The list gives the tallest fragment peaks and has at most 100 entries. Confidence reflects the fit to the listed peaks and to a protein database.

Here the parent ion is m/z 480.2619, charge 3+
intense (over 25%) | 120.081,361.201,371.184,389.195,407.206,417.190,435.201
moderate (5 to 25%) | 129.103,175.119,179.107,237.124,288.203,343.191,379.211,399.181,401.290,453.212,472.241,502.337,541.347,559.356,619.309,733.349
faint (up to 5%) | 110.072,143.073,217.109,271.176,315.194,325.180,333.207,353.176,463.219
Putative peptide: KIDDFNFGTLLR
How sure: very strong, 99%
Mods: none | Cleavages seen: 8 of 11 | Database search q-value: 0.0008
Labelled peaks:
| m/z | ion |
|---|---|
| 120.08 | imm F |
| 559.36 | y5 |
| 733.35 | b6 |
| 401.29 | y3 |
| 472.24 | b4 |
| 541.35 | y5-H2O |
| 502.34 | y4 |
| 175.12 | y1 |
| 619.31 | b5 |
| 288.20 | y2 |
| 271.18 | y2-NH3 |

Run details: Digestion protease: trypsin.